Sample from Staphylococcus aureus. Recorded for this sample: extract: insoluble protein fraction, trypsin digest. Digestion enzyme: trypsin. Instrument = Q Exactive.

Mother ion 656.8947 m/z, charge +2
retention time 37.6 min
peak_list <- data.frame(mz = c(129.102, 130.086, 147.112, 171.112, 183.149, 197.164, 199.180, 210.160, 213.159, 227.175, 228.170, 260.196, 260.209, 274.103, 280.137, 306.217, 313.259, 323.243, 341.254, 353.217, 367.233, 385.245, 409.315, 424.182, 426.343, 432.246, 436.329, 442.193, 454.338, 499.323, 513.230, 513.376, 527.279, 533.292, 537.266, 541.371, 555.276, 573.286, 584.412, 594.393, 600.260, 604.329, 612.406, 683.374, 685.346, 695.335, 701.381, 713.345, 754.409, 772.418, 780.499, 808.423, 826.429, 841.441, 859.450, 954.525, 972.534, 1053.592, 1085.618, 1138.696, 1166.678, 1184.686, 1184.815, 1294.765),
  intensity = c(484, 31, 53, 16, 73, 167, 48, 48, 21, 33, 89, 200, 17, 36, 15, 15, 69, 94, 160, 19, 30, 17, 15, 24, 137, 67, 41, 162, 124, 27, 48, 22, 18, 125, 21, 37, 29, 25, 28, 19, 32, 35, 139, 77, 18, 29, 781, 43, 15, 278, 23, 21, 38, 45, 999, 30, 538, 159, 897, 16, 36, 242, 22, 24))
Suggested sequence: KVLISAPATGDLK (high, 99%)
Molecular formula: C59H105N15O18 | Calculated monoisotopic mass: 1311.7762 Da | Intensity explained: 89% | Bonds covered: 11 of 12 | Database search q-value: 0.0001 | Precursor neutral mass: 1311.775 Da | Order not shown by the fragments: G10-D11
Interpreted peaks:
- 147.112: y1
- 260.196: y2
- 432.246: y4
- 533.292: y5
- 604.329: y6
- 701.381: y7
- 772.418: y8
- 859.450: y9
- 972.534: y10
- 1085.618: y11
- 1184.686: y12
- 228.170: b2
- 341.254: b3
- 454.338: b4
- 541.371: b5
- 612.406: b6
- 780.499: b8
- 1053.592: b11
- 1166.678: b12
- 129.102: y1-H2O
- 130.086: y1-NH3
- 683.374: y7-H2O
- 754.409: y8-H2O
- 841.441: y9-H2O
- 954.525: y10-H2O
- 210.160: b2-H2O
- 323.243: b3-H2O
- 436.329: b4-H2O
- 594.393: b6-H2O
- 313.259: a3
- 426.343: a4
- 513.376: a5
- 584.412: a6
- 199.180: int. LI-CO
- 213.159: int. VL
- 227.175: int. LI
- 274.103: int. TGD
- 385.245: int. LISA
- 442.193: int. PATGD
- 555.276: int. PATGDL